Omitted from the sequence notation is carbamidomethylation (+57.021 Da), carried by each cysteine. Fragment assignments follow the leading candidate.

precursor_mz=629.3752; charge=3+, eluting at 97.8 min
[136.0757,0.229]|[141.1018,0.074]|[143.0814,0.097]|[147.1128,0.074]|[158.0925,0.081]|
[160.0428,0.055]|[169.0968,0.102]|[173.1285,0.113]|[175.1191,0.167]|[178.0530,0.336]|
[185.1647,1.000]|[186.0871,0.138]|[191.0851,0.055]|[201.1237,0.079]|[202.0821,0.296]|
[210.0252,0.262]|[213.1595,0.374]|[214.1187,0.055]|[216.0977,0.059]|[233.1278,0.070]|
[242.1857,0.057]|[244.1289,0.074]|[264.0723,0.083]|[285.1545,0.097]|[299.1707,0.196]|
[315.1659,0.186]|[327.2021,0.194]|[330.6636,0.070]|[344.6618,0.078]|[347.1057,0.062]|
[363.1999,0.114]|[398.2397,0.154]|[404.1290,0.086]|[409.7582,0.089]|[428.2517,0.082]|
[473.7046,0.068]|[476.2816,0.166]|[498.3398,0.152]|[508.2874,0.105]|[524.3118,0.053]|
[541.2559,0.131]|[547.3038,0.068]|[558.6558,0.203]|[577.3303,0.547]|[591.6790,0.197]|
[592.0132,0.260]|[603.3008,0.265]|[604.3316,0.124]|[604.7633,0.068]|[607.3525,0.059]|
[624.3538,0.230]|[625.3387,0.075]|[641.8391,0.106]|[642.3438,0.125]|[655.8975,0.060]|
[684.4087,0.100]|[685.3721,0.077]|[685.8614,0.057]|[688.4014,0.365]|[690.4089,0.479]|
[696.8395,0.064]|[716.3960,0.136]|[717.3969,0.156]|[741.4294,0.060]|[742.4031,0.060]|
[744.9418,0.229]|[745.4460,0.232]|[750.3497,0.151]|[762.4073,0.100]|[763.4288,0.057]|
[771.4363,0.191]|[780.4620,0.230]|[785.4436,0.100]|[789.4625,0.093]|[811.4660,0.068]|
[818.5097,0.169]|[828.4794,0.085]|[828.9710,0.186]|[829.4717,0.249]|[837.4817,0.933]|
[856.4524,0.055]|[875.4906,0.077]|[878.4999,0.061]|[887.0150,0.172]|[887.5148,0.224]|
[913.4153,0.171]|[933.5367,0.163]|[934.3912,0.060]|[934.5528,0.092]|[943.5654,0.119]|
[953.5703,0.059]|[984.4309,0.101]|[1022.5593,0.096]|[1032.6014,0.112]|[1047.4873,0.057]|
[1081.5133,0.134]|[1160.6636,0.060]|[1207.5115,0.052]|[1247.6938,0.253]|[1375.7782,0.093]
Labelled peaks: y1+ (175.1191), y3+ (363.1999), y4+ (476.2816), y5+ (577.3303), y6+ (690.4089), y7+ (818.5097), y7++ (409.7582), y8+ (933.5367), y9+ (1032.6014), y10+ (1160.6636), y11+ (1247.6938), y11++ (624.3538), y12+ (1375.7782), y12++ (688.4014), y13++ (744.9418), y14++ (780.4620), y15++ (837.4817), y15+++ (558.6558), y16++ (887.0150), y16+++ (591.6790), b2+ (213.1595), b3+ (327.2021), b4+ (398.2397), b9+ (953.5703), y1-NH3+ (158.0925), y9-NH3++ (508.2874), y15-H2O++ (828.4794), y15-NH3++ (828.9710), y16-NH3++ (878.4999), a2+ (185.1647), internal NA (186.0871), internal VN (214.1187), internal SQ (216.0977), internal LK (242.1857), internal DK (244.1289), internal VNA (285.1545), internal NAL (299.1707), y16+++ isotope (592.0132), y13++ isotope (745.4460), y16++ isotope (887.5148)
Best hit: IVNALKSQVDKLTLTSR (confident)
Modified residues: none | Explained intensity: 57% | Cleavages seen: 15 of 16 | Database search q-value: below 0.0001 | From protein: Ornithine aminotransferase, mitochondrial (OAT, P04181) | Location: 97-113 | Organism: Homo sapiens | Neutral mass: 1885.104 Da | Order not shown by the fragments: T15-S16
Apparently also in the isolation window: SNILLLGPTGSGK, charge 2, m/z 628.86; its peaks: y1+ (147.1128), b2+ (202.0821), b3+ (315.1659), b4+ (428.2517), y8+ (716.3960), y9+ (829.4717)

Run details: Species listed for the study: Homo sapiens and Mus musculus. Digestion enzyme: trypsin. The measurements were made on Q Exactive.